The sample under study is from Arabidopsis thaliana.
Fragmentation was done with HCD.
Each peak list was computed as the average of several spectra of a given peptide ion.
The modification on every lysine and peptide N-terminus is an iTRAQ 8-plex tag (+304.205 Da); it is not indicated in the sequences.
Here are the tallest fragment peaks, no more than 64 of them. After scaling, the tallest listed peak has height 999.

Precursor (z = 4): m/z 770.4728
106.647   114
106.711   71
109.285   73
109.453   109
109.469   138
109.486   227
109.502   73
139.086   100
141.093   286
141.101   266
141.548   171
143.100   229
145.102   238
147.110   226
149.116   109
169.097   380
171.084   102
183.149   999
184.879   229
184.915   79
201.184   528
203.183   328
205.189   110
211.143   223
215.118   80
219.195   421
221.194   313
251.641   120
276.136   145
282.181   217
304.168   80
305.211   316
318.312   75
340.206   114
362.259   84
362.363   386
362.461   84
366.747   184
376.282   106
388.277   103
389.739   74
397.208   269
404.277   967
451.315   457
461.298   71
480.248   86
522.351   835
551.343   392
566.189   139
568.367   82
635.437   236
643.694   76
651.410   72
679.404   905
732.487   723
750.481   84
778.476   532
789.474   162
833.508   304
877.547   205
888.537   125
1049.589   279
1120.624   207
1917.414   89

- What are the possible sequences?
  #1 VFQVVGDALKPALDTALPIAK [secure]

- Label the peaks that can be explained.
  451.315: y1; 522.351: y2; 635.437: y3; 732.487: y4; 366.747: y4++; 404.277: b1; 551.343: b2; 679.404: b3; 778.476: b4; 877.547: b5; 1049.589: b7; 1120.624: b8; 833.508: b10++; 376.282: a1; 651.410: a3; 750.481: a4; 141.101: int PA-CO; 169.097: int PA; 183.149: int LP-CO; 211.143: int LP; 276.136: int FQ; 282.181: int PAL; 397.208: int PALD; 305.211: cleaved tag

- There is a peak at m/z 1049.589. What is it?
  The ion at m/z 1049.589 is b7, corresponding to the first 7 residues (VFQVVGD), charge 1+.

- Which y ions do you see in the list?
  y1, y2, y3 and y4.

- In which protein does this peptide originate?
  Calcium sensing receptor, chloroplastic (CAS, Q9FN48), residues 94 to 114.

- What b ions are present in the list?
  b1, b2, b3, b4, b5, b7, b8 and b10.